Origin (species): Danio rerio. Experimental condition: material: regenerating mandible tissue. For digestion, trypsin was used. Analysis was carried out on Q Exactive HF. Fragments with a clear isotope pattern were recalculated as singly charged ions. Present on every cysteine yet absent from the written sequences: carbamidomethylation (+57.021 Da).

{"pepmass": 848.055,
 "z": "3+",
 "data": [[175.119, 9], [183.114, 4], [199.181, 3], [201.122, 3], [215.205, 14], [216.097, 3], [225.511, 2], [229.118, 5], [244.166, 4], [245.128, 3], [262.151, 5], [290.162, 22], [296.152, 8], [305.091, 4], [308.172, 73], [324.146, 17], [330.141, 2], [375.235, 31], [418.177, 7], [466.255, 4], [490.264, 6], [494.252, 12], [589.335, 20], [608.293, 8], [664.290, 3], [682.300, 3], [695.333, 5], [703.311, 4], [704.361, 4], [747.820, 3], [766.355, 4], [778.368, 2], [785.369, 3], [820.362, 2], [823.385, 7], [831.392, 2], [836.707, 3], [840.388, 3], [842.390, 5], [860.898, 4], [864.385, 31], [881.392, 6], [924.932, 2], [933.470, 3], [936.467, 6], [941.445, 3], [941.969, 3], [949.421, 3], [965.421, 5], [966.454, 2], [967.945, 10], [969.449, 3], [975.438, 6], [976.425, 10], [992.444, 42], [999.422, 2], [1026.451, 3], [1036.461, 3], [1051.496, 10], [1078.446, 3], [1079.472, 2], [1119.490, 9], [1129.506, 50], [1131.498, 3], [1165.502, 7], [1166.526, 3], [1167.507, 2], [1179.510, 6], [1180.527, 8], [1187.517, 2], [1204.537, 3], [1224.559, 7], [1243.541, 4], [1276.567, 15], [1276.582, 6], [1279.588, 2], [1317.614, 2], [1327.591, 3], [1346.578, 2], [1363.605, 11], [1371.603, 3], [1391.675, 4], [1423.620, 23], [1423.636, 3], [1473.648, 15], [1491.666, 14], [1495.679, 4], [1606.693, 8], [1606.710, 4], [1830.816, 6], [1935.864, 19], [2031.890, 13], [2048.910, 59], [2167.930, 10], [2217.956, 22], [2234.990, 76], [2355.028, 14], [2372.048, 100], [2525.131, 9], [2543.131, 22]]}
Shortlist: {"AVHWNSQIDQSFHQCDVDLSR": "very strong"}
Modifications: only the fixed ones; Formula: C108H160N34O36S; Cleavages seen: 19 of 20; Taxon: Danio rerio
Identified fragments:
- 175.119: y1
- 183.114: internal-LS-H2O
- 201.122: internal-LS
- 216.097: internal-SQ
- 229.118: internal-ID
- 245.128: y2-NH3
- 262.151: y2
- 290.162: b3-H2O
- 296.152: internal-HW-CO
- 308.172: b3
- 324.146: internal-HW
- 330.141: internal-NSQ
- 375.235: y3
- 466.255: a4
- 490.264: y4
- 494.252: b4
- 589.335: y5
- 608.293: b5
- 682.300: y11^2
- 695.333: b6
- 704.361: y6
- 823.385: b7
- 864.385: y7
- 936.467: b8
- 967.945: y16^2
- 992.444: y8
- 1051.496: b9
- 1129.506: y9
- 1276.567: y10
- 1346.578: y11-NH3
- 1363.605: y11
- 1473.648: y12-H2O
- 1491.666: y12
- 1606.693: y13
- 1830.816: y15-NH3
- 2031.890: y17-NH3
- 2048.910: y17
- 2167.930: b18
- 2217.956: y18-NH3
- 2234.990: y18
- 2355.028: y19-NH3
- 2372.048: y19